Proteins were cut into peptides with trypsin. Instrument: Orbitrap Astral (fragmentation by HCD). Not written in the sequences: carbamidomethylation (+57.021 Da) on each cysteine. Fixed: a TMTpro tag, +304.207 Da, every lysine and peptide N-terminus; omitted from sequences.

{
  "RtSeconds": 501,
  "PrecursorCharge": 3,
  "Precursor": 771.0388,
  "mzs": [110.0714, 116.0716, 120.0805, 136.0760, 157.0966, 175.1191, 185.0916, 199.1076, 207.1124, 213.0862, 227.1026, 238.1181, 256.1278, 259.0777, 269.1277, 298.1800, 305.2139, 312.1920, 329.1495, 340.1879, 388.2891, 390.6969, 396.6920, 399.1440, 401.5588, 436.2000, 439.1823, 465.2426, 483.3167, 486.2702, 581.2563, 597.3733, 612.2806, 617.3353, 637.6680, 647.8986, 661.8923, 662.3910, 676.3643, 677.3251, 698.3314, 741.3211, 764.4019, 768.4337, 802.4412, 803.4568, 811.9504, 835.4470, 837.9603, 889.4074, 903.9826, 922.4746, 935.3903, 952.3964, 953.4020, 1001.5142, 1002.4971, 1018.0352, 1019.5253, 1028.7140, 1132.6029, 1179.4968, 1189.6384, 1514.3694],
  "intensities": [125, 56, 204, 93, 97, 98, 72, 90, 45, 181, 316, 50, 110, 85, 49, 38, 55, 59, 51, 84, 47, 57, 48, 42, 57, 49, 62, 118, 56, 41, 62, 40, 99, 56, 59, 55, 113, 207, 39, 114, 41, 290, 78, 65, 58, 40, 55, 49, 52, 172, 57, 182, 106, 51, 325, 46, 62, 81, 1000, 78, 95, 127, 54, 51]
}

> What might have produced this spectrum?
1. CM(+15.99)EPDPEIPSAFNSLQR (confident, 99%)

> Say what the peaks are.
120.0805 Imm-F; 157.0966 int(PS-CO); 175.1191 y1; 185.0916 int(PS); 199.1076 int(EP-CO); 213.0862 int(PD); 227.1026 int(EP); 238.1181 int(PSA-H2O); 256.1278 int(PSA); 305.2139 cleaved tag; 340.1879 int(PEI); 439.1823 int(EPDP); 465.2426 b1; 486.2702 y4-NH3; 612.2806 b2; 617.3353 y5; 677.3251 b3-CH4SO; 741.3211 b3; 764.4019 y6; 835.4470 y7; 889.4074 b5-CH4SO; 922.4746 y8; 935.3903 b5-H2O; 953.4020 b5; 1001.5142 y9-H2O; 1002.4971 y9-NH3; 1019.5253 y9; 1132.6029 y10; 1179.4968 b7

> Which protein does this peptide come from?
ADP-ribosylhydrolase ARH3 (ADPRS, Q9NX46), residues 287 to 303.

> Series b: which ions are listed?
b1, b2, b3, b5 and b7.